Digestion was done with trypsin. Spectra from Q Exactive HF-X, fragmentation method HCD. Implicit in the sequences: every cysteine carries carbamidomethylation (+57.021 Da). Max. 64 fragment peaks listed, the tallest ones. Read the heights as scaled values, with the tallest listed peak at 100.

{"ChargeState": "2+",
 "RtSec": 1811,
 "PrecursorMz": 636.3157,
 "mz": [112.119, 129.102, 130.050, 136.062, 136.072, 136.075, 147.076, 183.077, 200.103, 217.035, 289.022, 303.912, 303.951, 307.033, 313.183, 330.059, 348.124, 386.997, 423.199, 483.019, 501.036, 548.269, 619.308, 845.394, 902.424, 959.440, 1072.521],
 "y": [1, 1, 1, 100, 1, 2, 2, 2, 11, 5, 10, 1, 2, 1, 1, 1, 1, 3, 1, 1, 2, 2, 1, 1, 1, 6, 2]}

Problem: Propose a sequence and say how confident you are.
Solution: AQIGGPEAGKSEQ
Confidence in the match: very high

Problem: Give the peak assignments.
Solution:
mz,ion
130.050,y1-NH3
147.076,y1
183.077,b2-NH3
200.103,b2
313.183,b3
423.199,y8 2+
548.269,y5
619.308,y6
845.394,y8
902.424,y9
959.440,y10
1072.521,y11